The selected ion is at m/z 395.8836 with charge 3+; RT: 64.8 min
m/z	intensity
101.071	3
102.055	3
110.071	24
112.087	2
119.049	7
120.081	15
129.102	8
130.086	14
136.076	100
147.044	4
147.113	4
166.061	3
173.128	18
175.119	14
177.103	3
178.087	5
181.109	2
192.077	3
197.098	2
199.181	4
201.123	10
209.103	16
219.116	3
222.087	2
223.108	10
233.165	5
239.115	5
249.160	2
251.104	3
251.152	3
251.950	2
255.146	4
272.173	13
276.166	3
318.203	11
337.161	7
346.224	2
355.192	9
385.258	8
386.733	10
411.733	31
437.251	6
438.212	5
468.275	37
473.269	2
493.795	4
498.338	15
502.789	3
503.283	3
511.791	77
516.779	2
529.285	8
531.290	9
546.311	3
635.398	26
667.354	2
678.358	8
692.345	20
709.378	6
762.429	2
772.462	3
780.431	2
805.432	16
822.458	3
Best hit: YSILYNRTR
Estimated probability: 99%
Error: -1.0 ppm | Cleavages seen: 7 of 8 | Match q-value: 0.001 | Taxon: Saccharomyces cerevisiae | Precursor neutral mass: 1184.629 Da | Residues whose order the peaks leave open: N6-R7
Explained peaks: 112.09 -> immonium R-17, 136.08 -> immonium Y, 173.13 -> internal SI-28, 175.12 -> y1, 201.12 -> internal SI, 223.11 -> a2, 251.10 -> b2, 276.17 -> y2, 355.19 -> y5^2, 411.73 -> y6^2, 468.28 -> y7^2, 502.79 -> y8-18^2, 503.28 -> y8-17^2, 511.79 -> y8^2, 529.29 -> y4-17, 546.31 -> y4, 692.35 -> y5-17, 709.38 -> y5, 805.43 -> y6-17, 822.46 -> y6

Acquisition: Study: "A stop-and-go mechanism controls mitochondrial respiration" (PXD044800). Species: Saccharomyces cerevisiae. Sample conditions: material: mitochondria. The digest was prepared with trypsin. The instrument was Orbitrap Exploris 480.